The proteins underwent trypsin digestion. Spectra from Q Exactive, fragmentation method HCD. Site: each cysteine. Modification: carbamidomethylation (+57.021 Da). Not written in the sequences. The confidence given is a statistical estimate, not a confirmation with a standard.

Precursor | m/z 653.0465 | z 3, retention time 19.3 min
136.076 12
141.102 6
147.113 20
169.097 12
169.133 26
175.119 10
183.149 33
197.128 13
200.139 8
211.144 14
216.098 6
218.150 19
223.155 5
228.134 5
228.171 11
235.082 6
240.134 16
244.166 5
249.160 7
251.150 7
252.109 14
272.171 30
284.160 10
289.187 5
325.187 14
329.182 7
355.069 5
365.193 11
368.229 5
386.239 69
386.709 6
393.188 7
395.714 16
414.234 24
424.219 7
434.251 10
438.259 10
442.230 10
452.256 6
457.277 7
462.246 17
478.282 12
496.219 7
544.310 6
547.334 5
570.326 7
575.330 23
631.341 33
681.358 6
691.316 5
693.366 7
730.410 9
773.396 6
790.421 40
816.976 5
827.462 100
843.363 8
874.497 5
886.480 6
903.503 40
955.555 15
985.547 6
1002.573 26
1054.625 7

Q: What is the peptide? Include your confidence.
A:
1. PINHITNIVKPVSSAPAAK 0.99

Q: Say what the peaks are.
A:
141.10: internal AP-CO
147.11: y1
169.10: internal AP
169.13: internal PV-CO
183.15: a2
197.13: internal PV
200.14: y2-H2O
211.14: b2
216.10: internal TN
218.15: y2
223.16: internal HI-CO
228.13: internal IN
228.17: internal VK
240.13: internal APA
251.15: internal HI
252.11: internal NH
284.16: internal PVS
289.19: y3
325.19: b3
329.18: internal ITN
365.19: internal INH
368.23: y4-H2O
386.24: y4
386.71: b7-H2O²⁺
395.71: b7²⁺
414.23: y9²⁺
434.25: a4
442.23: internal PVSSA
452.26: b8²⁺
457.28: y5
462.25: b4
478.28: y10²⁺
544.31: y6
547.33: a5
575.33: b5
631.34: y7
730.41: y8
773.40: b7-NH3
790.42: b7
816.98: y16²⁺
827.46: y9
886.48: b8-NH3
903.50: b8
955.56: y10
985.55: b9-NH3
1002.57: b9
1054.63: y11

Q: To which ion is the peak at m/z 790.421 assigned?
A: m/z 790.421: b7, the first 7 residues (PINHITN), charge 1+.

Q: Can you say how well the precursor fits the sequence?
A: From the calculated m/z, 653.0458, an error of +1.0 ppm follows.